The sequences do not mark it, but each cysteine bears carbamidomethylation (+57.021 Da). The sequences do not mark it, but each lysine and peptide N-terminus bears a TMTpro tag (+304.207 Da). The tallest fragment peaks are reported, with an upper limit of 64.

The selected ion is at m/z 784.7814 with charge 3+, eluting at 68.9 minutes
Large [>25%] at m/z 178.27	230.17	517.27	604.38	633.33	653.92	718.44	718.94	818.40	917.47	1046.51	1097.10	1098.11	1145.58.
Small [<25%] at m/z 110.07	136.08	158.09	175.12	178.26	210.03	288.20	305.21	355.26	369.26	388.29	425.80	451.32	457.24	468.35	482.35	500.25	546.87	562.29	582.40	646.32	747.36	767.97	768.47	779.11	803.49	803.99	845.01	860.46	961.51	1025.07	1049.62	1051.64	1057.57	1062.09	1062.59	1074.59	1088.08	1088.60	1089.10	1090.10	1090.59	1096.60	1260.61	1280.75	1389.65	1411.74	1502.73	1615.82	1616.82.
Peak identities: y1 at 175.12, y5 at 517.27, y6 at 646.32, y7 at 747.36, y8 at 818.40, y9 at 917.47, y10 at 1046.51, y11 at 1145.58, y12 at 1260.61, y13 at 1389.65, y14 at 1502.73, y15 at 1615.82, b1^2 at 369.26, b2^2 at 425.80, b3^2 at 482.35, b4^2 at 546.87, b5^2 at 604.38, b6^2 at 653.92, b7^2 at 718.44, b8^2 at 767.97, b9^2 at 803.49, y1-17 at 158.09, y5-17 at 500.25, b10-18^2 at 845.01, tag ion at 305.21, b7^2 M+1 at 718.94, b8^2 M+1 at 768.47, b9^2 M+1 at 803.99, y15 M+1 at 1616.82
Peptide: KLLEDVEVATEPTGSR
Certainty: near certain
Modified residues: only the fixed ones
Molecular formula: C90[13C]14H176N22[15N]4O34
Precursor error: +1.3 ppm
Share of listed intensity explained: 61%
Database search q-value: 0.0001
Residues whose order the peaks leave open: P12-S15

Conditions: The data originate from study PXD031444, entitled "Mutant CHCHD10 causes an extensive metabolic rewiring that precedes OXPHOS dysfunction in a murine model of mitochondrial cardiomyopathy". Organism: Mus musculus. Conditions of this sample: material: heart. Enzymatic digestion was performed using trypsin. The instrument in this experiment was Orbitrap Fusion Lumos; ions were fragmented by HCD.